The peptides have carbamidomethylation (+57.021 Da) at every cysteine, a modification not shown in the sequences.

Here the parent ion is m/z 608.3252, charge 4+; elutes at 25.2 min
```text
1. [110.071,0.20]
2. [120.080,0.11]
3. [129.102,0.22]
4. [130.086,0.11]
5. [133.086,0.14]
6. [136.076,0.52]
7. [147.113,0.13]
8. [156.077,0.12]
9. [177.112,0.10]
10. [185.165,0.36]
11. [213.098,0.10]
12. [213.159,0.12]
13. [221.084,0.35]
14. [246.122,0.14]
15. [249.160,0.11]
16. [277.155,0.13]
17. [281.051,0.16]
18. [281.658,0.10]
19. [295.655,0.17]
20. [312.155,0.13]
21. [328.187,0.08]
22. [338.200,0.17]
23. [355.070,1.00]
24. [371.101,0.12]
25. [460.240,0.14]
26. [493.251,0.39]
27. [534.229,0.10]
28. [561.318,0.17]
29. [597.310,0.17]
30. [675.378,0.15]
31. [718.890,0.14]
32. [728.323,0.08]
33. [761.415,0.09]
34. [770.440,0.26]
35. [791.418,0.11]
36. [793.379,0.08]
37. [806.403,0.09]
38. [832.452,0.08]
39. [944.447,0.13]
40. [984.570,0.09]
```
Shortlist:
  VAHAGGPLGAYSEVHTLPEANLVK, probability 0.90
Mods: none
Calculated mass: 2429.2703 Da
Bonds covered: 8 of 23
Precursor neutral mass: 2429.272 Da
Order not fixed by the main ion series: V1-G6, L8-Y11, E13-V14, T16-L17, P18-V23
Peak labels:
```text
1. [110.071,0.20] "immonium H"
2. [120.080,0.11] "unassigned"
3. [129.102,0.22] "y1-H2O"
4. [130.086,0.11] "y1-NH3"
5. [133.086,0.14] "unassigned"
6. [136.076,0.52] "immonium Y"
7. [147.113,0.13] "y1"
8. [156.077,0.12] "unassigned"
9. [177.112,0.10] "unassigned"
10. [185.165,0.36] "unassigned"
11. [213.098,0.10] "unassigned"
12. [213.159,0.12] "unassigned"
13. [221.084,0.35] "unassigned"
14. [246.122,0.14] "unassigned"
15. [249.160,0.11] "unassigned"
16. [277.155,0.13] "unassigned"
17. [281.051,0.16] "unassigned"
18. [281.658,0.10] "unassigned"
19. [295.655,0.17] "b7^2+"
20. [312.155,0.13] "unassigned"
21. [328.187,0.08] "unassigned"
22. [338.200,0.17] "unassigned"
23. [355.070,1.00] "unassigned"
24. [371.101,0.12] "unassigned"
25. [460.240,0.14] "unassigned"
26. [493.251,0.39] "b6"
27. [534.229,0.10] "unassigned"
28. [561.318,0.17] "y10^2+"
29. [597.310,0.17] "unassigned"
30. [675.378,0.15] "y12^2+"
31. [718.890,0.14] "y13^2+"
32. [728.323,0.08] "unassigned"
33. [761.415,0.09] "unassigned"
34. [770.440,0.26] "y7"
35. [791.418,0.11] "y14-H2O^2+"
36. [793.379,0.08] "unassigned"
37. [806.403,0.09] "unassigned"
38. [832.452,0.08] "unassigned"
39. [944.447,0.13] "unassigned"
40. [984.570,0.09] "y9"
```

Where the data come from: Conditions of this sample: material: biological traces on historical clothing; extract: SDS-PAGE single band, trypsin digest. Protein digestion was performed with trypsin. Spectra from Orbitrap Astral.